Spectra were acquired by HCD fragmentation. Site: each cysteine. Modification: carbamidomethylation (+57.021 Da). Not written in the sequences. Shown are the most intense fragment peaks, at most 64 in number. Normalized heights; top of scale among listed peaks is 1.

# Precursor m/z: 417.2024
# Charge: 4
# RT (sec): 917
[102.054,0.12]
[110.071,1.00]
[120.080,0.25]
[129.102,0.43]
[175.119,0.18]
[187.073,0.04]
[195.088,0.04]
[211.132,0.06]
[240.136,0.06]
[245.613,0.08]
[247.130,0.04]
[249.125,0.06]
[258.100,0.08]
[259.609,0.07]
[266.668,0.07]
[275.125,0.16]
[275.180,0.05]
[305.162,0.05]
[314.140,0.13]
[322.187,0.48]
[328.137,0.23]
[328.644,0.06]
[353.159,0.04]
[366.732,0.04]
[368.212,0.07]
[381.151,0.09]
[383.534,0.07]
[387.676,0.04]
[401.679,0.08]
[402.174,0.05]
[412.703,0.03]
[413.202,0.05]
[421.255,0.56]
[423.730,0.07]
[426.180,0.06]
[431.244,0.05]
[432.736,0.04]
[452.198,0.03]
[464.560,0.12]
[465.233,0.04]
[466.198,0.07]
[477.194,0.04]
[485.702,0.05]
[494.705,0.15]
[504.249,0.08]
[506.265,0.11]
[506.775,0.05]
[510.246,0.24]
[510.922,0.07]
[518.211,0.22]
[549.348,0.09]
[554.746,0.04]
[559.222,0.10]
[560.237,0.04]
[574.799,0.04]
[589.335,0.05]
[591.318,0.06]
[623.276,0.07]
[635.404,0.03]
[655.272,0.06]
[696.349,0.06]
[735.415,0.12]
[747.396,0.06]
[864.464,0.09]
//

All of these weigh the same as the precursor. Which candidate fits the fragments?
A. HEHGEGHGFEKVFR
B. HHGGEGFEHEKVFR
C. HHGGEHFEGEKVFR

Candidate C. The matched b and y ions number 10 for A, 19 for B and 27 for C.

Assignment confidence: confident, 99%
Peak labels:
- 110.071: imm H
- 421.255: y3
- 322.187: y2
- 120.080: imm F
- 510.246: y13^3
- 328.137: b6^2
- 518.211: b5
- 175.119: y1
- 275.125: b2
- 494.705: b9^2
- 314.140: b3-H2O
- 102.054: imm E
- 735.415: y6
- 464.560: y12^3
- 506.265: y8^2
- 559.222: b10^2
- 549.348: y4
- 381.151: int(HGGE)
- 864.464: y7
- 401.679: b7^2
- 368.212: y6^2
- 466.198: b8^2
- 383.534: y9^3
- 423.730: y7-H2O^2
- 266.668: y4-NH3^2
- 623.276: b11^2
- 259.609: b5^2
- 696.349: y12^2
- 211.132: y3^2
- 655.272: b6
- 305.162: y2-NH3
- 485.702: b9-H2O^2
- 275.180: y4^2
- 247.130: a2
- 574.799: y9^2
- 187.073: int(GE)
- 195.088: b4^2
- 432.736: y7^2
- 412.703: parent-H2O^4